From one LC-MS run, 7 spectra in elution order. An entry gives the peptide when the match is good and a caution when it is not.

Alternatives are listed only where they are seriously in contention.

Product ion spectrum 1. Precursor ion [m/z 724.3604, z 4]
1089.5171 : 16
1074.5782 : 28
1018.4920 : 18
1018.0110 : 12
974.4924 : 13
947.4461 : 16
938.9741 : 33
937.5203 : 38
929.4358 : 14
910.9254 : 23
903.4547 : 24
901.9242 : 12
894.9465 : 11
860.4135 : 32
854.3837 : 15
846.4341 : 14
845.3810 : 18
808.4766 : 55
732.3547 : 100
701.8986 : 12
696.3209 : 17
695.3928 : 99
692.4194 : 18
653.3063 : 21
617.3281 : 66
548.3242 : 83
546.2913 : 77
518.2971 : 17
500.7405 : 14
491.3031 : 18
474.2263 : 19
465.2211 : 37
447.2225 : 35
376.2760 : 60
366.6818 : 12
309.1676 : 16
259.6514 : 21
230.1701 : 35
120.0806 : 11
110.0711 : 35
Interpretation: GC[Carbamidomethyl]VADQSAANC[Carbamidomethyl]EK[TMT6plex]SLHELFGDK[TMT6plex] (0.90)
Fragment assignments: H immonium 110.07, F immonium 120.08, intact tag 230.17, y1 376.28, int. ELFG 447.22, y2 491.30, y3 548.32, b16^3+ 653.31, y4 695.39, b17^3+ 696.32, y5 808.48, b14-H2O^2+ 845.38, b14^2+ 854.38, b15-H2O^2+ 901.92, b15^2+ 910.93, y6 937.52, y7 1074.58

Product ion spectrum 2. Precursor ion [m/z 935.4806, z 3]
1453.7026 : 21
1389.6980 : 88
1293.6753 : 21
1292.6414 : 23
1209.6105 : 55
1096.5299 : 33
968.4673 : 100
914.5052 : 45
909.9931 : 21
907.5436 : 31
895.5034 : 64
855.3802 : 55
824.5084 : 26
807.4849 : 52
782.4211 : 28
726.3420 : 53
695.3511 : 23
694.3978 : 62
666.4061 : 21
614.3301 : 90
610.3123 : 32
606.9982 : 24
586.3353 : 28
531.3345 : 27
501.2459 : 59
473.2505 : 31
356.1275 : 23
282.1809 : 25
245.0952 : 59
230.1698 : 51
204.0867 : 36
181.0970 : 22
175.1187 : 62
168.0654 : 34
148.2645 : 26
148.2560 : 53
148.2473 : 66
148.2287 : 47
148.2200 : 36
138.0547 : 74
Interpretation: LYSHIPALLNTQPM[Oxidation]LQLEYTATDR (0.85); or another sequence or form (0.15)
Fragment assignments: y1 175.12, int. IPA 282.18, a4 473.25, b4 501.25, a5 586.34, b5 614.33, y6 726.34, b7 782.42, y7 855.38, b8 895.50, y8 968.47, y9 1096.53, y10 1209.61, y11-CH4SO 1292.64, y12-CH4SO 1389.70, y12 1453.70

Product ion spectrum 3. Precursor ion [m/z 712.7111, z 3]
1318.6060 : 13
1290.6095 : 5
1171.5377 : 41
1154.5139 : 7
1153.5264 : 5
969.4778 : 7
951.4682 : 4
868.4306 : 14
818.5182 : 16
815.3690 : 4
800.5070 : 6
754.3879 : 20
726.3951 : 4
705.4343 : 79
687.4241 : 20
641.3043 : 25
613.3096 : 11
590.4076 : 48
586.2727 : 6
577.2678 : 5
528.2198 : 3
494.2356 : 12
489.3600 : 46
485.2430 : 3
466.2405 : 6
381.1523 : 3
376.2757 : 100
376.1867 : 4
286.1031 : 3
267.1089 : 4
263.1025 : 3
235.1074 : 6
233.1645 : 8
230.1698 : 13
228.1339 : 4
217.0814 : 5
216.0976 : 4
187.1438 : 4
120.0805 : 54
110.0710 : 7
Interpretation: LNEHFLNTSDFLDTIK[TMT6plex] (0.99)
Fragment assignments: H immonium 110.07, F immonium 120.08, int. NT 216.10, int. DT 217.08, b2 228.13, intact tag 230.17, int. DF-CO 235.11, int. DF 263.10, int. EH 267.11, int. DFL 376.19, y1 376.28, int. NEH 381.15, a4 466.24, b8^2+ 485.24, y2 489.36, b4 494.24, int. NEHF 528.22, b10-H2O^2+ 577.27, b10^2+ 586.27, y3 590.41, a5 613.31, b5 641.30, y4-H2O 687.42, y4 705.43, a6 726.40, b6 754.39, y5-H2O 800.51, y5 818.52, b7 868.43, b8-H2O 951.47, b8 969.48, b10-H2O 1153.53, b10-NH3 1154.51, b10 1171.54, a11 1290.61, b11 1318.61

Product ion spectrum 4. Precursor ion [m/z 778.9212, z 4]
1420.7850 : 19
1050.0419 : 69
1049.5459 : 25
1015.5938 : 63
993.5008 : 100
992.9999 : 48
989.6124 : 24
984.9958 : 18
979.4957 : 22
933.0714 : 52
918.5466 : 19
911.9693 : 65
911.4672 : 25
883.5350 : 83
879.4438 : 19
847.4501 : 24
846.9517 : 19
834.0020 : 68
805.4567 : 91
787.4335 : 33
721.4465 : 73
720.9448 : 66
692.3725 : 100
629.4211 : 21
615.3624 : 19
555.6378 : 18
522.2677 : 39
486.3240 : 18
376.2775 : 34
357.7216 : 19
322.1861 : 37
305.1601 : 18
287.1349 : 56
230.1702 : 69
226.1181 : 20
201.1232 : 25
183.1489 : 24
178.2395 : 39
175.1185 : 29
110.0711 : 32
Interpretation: VEQK[TMT6plex]IANDNSLNHEYLPILGLAEFR (0.99)
Fragment assignments: H immonium 110.07, y1 175.12, a2 201.12, y3^2+ 226.12, intact tag 230.17, y2-NH3 305.16, y2 322.19, b4^2+ 357.72, int. QK[TMT6plex] 486.32, y4 522.27, int. EQK[TMT6plex] 615.36, y6 692.37, y7 805.46, b13^2+ 846.95, b13^2+ M+1 847.45, b14^2+ 911.47, y8 918.55, b15^2+ 993.00, b15^2+ M+1 993.50, y9 1015.59, b16^2+ 1049.55, y12 1420.79

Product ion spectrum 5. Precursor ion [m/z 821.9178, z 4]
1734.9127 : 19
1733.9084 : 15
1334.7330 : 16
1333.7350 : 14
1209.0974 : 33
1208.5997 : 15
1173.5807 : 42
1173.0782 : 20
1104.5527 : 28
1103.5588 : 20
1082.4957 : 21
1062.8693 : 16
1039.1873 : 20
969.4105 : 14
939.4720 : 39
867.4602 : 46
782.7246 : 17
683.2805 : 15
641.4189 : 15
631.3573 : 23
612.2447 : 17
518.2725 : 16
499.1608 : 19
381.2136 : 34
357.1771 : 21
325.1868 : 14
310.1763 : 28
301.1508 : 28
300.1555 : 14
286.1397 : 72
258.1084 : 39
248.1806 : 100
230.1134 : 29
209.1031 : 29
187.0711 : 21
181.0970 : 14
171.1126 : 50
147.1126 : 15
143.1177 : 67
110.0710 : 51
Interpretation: VADALTQAVAHMDDLPTAMSALSDLHAYK[TMT6plex] (0.90)
Fragment assignments: H immonium 110.07, a2 143.12, b2 171.11, int. ADA 258.11, b3 286.14, int. DAL 300.16, int. TQA 301.15, b4 357.18, int. HMDD 499.16, y14^2+ 867.46, y18^2+ 1104.55, y19^2+ 1173.08, y19^2+ M+1 1173.58, b12 1208.60, y10 1333.74, y10 M+1 1334.73, y14 1733.91, y14 M+1 1734.91

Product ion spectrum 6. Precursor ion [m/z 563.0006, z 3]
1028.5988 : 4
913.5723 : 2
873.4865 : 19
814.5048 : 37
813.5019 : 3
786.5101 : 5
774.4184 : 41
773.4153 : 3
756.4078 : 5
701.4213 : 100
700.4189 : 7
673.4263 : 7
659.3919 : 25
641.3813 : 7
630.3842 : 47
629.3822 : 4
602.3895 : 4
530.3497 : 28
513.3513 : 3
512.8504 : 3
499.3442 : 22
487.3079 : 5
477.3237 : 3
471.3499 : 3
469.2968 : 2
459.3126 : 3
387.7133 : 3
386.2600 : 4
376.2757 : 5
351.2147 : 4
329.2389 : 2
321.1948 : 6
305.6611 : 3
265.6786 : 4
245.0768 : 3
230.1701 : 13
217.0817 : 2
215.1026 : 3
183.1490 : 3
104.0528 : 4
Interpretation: [TMT6plex]-VGLMAIVDEAT[Dehydrated]K[TMT6plex] (0.80); or another sequence or form (0.20)
Fragment assignments: M immonium 104.05, int. VD 215.10, int. DE-CO 217.08, intact tag 230.17, int. DE 245.08, y3^2+ 265.68, y4-H2O^2+ 321.19, b1 329.24, y1 376.28, b2 386.26, y5^2+ 387.71, y2 459.31, a3 471.35, b3 499.34, y3 530.35, a4 602.39, b4 630.38, y4-H2O 641.38, y4 659.39, a5 673.43, b5 701.42, y5-H2O 756.41, y5 774.42, a6 786.51, b6 814.50, y6 873.49, b7 913.57, b8 1028.60

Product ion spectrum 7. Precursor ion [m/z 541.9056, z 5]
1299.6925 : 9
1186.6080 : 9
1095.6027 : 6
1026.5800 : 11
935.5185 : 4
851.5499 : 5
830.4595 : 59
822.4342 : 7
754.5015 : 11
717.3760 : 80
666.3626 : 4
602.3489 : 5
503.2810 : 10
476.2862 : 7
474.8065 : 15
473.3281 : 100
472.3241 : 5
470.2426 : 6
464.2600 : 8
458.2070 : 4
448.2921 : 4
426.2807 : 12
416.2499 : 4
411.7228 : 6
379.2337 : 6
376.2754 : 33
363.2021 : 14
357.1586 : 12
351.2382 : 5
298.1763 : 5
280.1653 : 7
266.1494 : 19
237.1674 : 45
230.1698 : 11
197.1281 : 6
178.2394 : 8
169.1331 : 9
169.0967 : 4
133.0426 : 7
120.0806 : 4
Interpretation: [TMT6plex]-WSVDLPVC[Carbamidomethyl]LPVTC[Carbamidomethyl]PPPAIPK[TMT6plex] via the M+1 peak (0.99)
Fragment assignments: C(cam) immonium 133.04, int. PA 169.10, int. PV-CO 169.13, int. PV 197.13, intact tag 230.17, y2^2+ 237.17, int. PPA 266.15, int. PVT-H2O 280.17, int. PVT 298.18, int. PVC[Carbamidomethyl] 357.16, int. PPPA 363.20, y1 376.28, int. PPAI 379.23, b1 416.25, y6^2+ 426.28, int. PVTC[Carbamidomethyl] 458.21, int. LPVC[Carbamidomethyl] 470.24, y2 473.33, y7^2+ 474.81, int. PPPAI 476.29, b2 503.28, b3 602.35, int. PVC[Carbamidomethyl]LPV 666.36, b4 717.38, y5 754.50, b5 830.46, y6 851.55, b7 1026.58, b8 1186.61, b9 1299.69

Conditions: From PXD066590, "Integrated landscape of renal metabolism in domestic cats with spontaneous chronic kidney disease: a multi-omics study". This sample is of Felis catus origin. Experimental condition: material: kidney medulla. Proteins were cut into peptides with trypsin. The experiment used Orbitrap Fusion Lumos as its mass spectrometer.